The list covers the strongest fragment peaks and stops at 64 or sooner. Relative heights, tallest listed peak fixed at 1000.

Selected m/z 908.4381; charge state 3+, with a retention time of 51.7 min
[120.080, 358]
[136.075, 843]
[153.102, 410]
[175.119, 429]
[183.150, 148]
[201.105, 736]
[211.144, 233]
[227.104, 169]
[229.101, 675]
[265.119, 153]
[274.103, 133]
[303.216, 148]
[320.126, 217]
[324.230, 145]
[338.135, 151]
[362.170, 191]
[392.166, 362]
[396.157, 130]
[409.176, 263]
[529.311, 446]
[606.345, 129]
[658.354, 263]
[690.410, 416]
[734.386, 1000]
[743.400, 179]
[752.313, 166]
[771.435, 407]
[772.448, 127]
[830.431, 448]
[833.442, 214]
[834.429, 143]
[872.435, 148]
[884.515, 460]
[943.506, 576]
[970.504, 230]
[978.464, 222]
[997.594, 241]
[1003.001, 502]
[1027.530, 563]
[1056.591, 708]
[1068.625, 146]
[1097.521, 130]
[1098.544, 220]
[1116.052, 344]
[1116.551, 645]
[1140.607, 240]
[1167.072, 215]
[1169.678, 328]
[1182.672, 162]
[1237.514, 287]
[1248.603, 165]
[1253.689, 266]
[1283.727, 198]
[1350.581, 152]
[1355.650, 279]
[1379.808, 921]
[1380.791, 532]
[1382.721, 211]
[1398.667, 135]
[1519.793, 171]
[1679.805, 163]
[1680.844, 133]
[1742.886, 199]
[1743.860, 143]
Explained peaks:
mz,ion
120.080,F immonium
136.075,Y immonium
175.119,y1
201.105,a2
229.101,b2
362.170,int(YTP)
392.166,b3
396.157,int(MYT)
734.386,y6
833.442,y7
970.504,y8
1003.001,y17^2
1027.530,y9
1116.052,y19^2
1116.551,y19^2 iso1
1140.607,y10
1253.689,y11
1382.721,y12
1519.793,y13
1679.805,y14
Call: PMYTPEPDIC(+57.02)HELLGHVPLFSDR
Probability: 99%
Competing matches: none
Modifications: carbamidomethylation on C10 | Formula: C122H183N31O36S2 | Theoretical neutral mass: 2722.2883 Da | Precursor mass error: +1.5 ppm | Matched intensity: 42% | Bond coverage: 14 of 22 | Source protein: Phenylalanine-4-hydroxylase (Pah, P16331) | Taxon: Mus musculus | Neutral mass: 2722.292 Da | Residues whose order the peaks leave open: P1-M2, P5-E6, P7-I9, P18-D22

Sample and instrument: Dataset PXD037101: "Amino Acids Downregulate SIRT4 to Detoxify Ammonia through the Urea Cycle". Sample origin: Mus musculus. Sample details: material: liver; extract: carbamyl-lysine peptide immunoenrichment. Cleaved with trypsin. Instrument: Orbitrap Fusion Lumos (fragmentation by HCD).